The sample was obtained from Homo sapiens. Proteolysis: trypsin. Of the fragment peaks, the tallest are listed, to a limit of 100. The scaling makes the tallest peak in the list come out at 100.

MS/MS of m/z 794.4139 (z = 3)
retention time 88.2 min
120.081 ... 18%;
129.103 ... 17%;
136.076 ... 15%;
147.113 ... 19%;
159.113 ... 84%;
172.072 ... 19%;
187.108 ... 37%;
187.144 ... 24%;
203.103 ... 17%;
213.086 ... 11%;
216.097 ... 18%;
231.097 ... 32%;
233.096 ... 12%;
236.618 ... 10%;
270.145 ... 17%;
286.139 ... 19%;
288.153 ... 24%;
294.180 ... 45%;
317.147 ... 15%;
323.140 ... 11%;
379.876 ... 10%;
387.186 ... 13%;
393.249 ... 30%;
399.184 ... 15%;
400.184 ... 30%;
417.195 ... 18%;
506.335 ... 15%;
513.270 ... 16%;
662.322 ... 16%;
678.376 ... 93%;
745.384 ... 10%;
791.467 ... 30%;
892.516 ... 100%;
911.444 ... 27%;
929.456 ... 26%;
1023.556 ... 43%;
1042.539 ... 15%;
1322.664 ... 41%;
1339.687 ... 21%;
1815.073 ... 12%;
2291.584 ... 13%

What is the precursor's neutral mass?
It is 2380.220 Da, since (m/z − 1.00728) × 3 gives that value.

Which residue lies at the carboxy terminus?
Lysine, i.e. K.

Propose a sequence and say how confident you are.
SVTELNGDIITNTMTLGDIVFK
Estimated confidence: 99%
Other possibilities: none found

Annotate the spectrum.
ion	m/z
y8	892.516
y6	678.376
a2	159.113
y2	294.180
y9	1023.556
y12-NH3	1322.664
b2	187.108
int(TE)	231.097
y7	791.467
y3	393.249
int(LNGD)	400.184
b9-H2O	911.444
b9	929.456
b3	288.153
y12	1339.687
y1	147.113
int(NG)	172.072
int(GDI)	286.139
b4	417.195
int(TN)	216.097
imm. F	120.081
int(TE-CO)	203.103
b3-H2O	270.145
y1-H2O	129.103
b4-H2O	399.184
int(TNT)	317.147
b10	1042.539
y4	506.335
int(TLGD)	387.186
int(TM)	233.096
int(TE-H2O)	213.086

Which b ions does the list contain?
b2, b3, b4, b9 and b10.

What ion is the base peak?
The ion y8 gives the peak at m/z 892.516; it corresponds to the last 8 residues (TLGDIVFK), charge 1+.